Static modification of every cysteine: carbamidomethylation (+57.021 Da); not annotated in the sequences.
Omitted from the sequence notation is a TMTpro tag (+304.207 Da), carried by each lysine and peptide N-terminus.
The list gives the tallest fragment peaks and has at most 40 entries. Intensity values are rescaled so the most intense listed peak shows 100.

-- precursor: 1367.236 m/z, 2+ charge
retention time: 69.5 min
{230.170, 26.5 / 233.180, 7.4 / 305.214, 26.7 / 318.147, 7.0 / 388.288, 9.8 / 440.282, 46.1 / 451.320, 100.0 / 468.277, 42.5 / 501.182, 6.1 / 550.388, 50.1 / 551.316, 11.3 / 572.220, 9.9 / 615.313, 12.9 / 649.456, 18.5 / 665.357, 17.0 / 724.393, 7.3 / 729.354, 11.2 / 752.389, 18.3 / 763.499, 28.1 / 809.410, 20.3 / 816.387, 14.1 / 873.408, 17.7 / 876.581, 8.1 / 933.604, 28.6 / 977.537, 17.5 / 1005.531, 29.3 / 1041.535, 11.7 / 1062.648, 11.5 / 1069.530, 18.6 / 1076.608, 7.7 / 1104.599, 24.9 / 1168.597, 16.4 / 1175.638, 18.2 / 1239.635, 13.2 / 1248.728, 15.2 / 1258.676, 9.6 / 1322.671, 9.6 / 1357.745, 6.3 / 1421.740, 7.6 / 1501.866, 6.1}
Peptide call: YM[Oxidation]NSGPVVAM[Oxidation]VWEGLNVVK (0.99)
PTMs: oxidation on M2 and oxidation on M10
Theoretical neutral mass: 2732.4527 Da
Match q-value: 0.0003
Precursor neutral mass: 2732.457 Da
Labelled peaks: 451.320 = y1, 550.388 = y2, 440.282 = a1, 468.277 = b1, 1005.531 = b7-CH4SO, 933.604 = y6, 763.499 = y4, 305.214 = tag ion, 1104.599 = b8-CH4SO, 809.410 = b5-CH4SO, 1069.530 = b7, 649.456 = y3, 752.389 = b4-CH4SO, 1175.638 = b9-CH4SO, 873.408 = b5, 665.357 = b3-CH4SO, 1168.597 = b8, 1248.728 = y8, 816.387 = b4, 1239.635 = b9, 615.313 = b2, 1041.535 = a7, 1062.648 = y7, 551.316 = b2-CH4SO, 729.354 = b3, 1322.671 = b10-CH4SO, 876.581 = y5, 1421.740 = b11-CH4SO, 318.147 = internal-VAM[Oxidation], 1501.866 = y11-CH4SO

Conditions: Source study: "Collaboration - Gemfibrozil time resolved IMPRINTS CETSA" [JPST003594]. The specimen is from Homo sapiens. Sample details: strain: PC3; fraction: 18. Protein digestion was performed with trypsin. Spectra were acquired by HCD fragmentation; the instrument was Q Exactive.